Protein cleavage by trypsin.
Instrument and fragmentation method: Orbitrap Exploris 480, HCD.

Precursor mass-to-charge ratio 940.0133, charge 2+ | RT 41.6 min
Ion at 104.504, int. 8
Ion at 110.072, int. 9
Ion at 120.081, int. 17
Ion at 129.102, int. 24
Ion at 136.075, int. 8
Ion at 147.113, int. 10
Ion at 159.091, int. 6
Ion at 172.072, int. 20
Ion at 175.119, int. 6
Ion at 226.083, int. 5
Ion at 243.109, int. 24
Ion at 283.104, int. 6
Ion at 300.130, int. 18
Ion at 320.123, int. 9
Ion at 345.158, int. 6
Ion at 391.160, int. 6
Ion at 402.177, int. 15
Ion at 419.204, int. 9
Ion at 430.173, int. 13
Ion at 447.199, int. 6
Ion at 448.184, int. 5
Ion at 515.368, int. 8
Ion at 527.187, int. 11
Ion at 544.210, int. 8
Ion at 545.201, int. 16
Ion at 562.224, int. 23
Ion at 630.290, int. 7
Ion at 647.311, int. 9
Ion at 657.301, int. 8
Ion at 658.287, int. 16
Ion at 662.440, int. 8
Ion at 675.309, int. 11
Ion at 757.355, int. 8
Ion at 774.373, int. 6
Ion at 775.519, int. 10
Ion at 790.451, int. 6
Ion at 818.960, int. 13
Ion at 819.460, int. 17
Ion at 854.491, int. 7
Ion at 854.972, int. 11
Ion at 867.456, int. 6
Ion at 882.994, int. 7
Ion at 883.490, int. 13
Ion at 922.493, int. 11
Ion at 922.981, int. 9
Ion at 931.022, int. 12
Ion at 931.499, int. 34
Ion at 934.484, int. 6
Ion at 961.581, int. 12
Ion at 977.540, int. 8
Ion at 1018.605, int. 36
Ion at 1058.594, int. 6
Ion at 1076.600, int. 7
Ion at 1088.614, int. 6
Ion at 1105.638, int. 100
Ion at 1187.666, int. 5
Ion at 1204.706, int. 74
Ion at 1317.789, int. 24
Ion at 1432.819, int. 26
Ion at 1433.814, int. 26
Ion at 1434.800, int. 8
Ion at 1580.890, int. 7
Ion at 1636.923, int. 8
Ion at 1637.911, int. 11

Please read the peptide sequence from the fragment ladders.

In neutral form, the 2+ precursor at m/z 940.0133 has a mass of 1878.012 Da.

Here is the y series, read from the C-terminus and starting from water plus a proton (19.018):
y1 147.113: +128.095 = K
y(n) 515.368: +368.255 = unidentified residues
y(n) 662.440: +147.072 = F
y(n) 775.519: +113.079 = L/I
y(n) 961.581: +186.062 = tentatively W, or A + D, or E + G, order unknown
y(n) 1018.605: +57.024 = G
y(n) 1105.638: +87.033 = S
y(n) 1204.706: +99.068 = V
y(n) 1317.789: +113.083 = L/I
y(n) 1432.819: +115.030 = D
y(n) 1636.923: +204.104 = tentatively F + G, order unknown
The whole peptide (MH+) lies 242.10 above the last y ion, matching tentatively N + Q, order unknown

b ladder from the N-terminus, baseline proton = 1.007:
b2 172.072: +171.065 = tentatively G + N, order unknown
b3 243.109: +71.037 = A
b4 300.130: +57.021 = G
b5 447.199: +147.069 = F
b6 562.224: +115.025 = D
b7 675.309: +113.085 = L/I
b8 774.373: +99.064 = V

Combined: [171.065 Da]AGFDLVSG[186.062 Da]LF[368.255 Da]K. These steps give only the mass of each gap. Leu and Ile weigh the same, so both are written L.

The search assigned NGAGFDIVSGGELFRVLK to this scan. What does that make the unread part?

- NG: calculated 171.064, observed 171.065
- GE: calculated 186.064, observed 186.062
- RVL: calculated 368.254, observed 368.255
Its calculated mass is 1878.000 Da, and the precursor gives 1878.012.

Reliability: 99%
Fragment annotation: 1105.638 y10, 1204.706 y11, 1018.605 y9, 931.499 precursor-NH3(2+), 1433.814 y13+i, 1432.819 y13, 129.102 y1-H2O, 1317.789 y12, 243.109 b3, 562.224 b6, 172.072 b2, 300.130 b4, 819.460 y15(2+)+i, 120.081 imm F, 658.287 b7-NH3, 545.201 b6-NH3, 430.173 b5-NH3, 818.960 y15(2+), 883.490 y17(2+)+i, 961.581 y8, 675.309 b7, 775.519 y6, 147.113 y1, 320.123 internal GFD, 419.204 a5, 647.311 a7, 1636.923 y15, 544.210 b6-H2O, 662.440 y5, 657.301 b7-H2O, 757.355 b8-NH3, 515.368 y4, 882.994 y17(2+), 391.160 internal AGFD, 283.104 b4-NH3, 774.373 b8, 447.199 b5, 1088.614 y10-NH3, 790.451 y14(2+), 226.083 b3-NH3, 1187.666 y11-NH3